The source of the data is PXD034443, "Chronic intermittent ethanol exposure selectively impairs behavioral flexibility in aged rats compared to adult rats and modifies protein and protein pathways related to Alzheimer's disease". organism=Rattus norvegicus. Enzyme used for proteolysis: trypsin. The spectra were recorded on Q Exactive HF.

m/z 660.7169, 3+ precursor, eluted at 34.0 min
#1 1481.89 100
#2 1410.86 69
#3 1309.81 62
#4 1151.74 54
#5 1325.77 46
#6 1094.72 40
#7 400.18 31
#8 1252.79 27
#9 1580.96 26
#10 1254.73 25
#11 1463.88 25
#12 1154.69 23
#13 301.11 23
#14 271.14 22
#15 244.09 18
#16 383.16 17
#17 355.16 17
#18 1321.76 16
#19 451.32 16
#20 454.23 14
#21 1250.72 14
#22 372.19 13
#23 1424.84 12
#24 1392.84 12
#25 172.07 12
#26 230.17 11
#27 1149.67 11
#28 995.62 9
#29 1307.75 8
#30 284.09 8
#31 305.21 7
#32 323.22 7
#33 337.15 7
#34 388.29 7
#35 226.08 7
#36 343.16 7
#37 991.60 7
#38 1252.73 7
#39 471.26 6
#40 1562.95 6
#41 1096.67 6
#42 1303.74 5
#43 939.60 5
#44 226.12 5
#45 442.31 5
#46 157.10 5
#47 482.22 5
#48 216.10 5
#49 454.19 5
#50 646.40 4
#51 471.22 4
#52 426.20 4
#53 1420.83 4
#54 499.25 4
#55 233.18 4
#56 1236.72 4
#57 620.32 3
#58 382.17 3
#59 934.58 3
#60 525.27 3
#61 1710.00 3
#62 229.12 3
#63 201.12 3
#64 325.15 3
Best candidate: VGNEVATGTGPNK(tmtpro)K(tmtpro)
Confidence in the match: 99%
Other candidates: none
Mods: a TMTpro tag on K13 and a TMTpro tag on K14
Formula: C73[13C]14H148N20[15N]4O27
Calculated monoisotopic mass: 1979.1297 Da
Precursor error: -0.4 ppm
Bonds covered: 11 of 13
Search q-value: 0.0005
Fragment annotation: b2+ = 157.10 | int. GN = 172.07 | int. EV-CO = 201.12 | int. GTG = 216.10 | int. NE-H2O = 226.08 | int. EV = 229.12 | int. NE = 244.09 | b3+ = 271.14 | int. GNE = 301.11 | cleaved tag = 305.21 | int. NEV-H2O = 325.15 | int. NEV = 343.16 | a4+ = 372.19 | b4-H2O+ = 382.17 | b4-NH3+ = 383.16 | b4+ = 400.18 | y2++ = 442.31 | y1+ = 451.32 | a5+ = 471.26 | b5-NH3+ = 482.22 | b5+ = 499.25 | y7-H2O++ = 646.40 | y4+ = 1094.72 | y5+ = 1151.74 | y6+ = 1252.79 | y7+ = 1309.81 | y8-H2O+ = 1392.84 | y8+ = 1410.86 | y9-H2O+ = 1463.88 | y9+ = 1481.89 | y10-H2O+ = 1562.95 | y10+ = 1580.96 | y11+ = 1710.00